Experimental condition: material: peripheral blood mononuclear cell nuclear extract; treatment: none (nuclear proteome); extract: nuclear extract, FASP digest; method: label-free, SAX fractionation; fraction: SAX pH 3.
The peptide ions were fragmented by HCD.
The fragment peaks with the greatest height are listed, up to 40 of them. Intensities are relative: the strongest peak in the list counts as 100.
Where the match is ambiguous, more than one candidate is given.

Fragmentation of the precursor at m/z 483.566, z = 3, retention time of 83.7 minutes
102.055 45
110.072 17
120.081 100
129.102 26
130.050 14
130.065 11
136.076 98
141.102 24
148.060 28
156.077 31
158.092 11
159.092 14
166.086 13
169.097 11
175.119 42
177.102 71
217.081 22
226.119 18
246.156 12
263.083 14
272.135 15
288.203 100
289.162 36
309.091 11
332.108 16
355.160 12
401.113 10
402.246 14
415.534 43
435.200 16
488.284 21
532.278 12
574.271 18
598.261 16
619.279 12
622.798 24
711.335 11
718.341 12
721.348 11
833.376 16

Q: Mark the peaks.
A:
mz,ion
175.119,y(1)
288.203,y(2)
833.376,y(6)
574.271,y(9) 2+
622.798,y(10) 2+
415.534,y(10) 3+
158.092,y(1)-NH3
177.102,a(2)
141.102,internal PA-CO
169.097,internal PA
102.055,imm. E
120.081,imm. F
159.092,imm. W

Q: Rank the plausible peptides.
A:
- GFPADKDWEDIR, probability 99%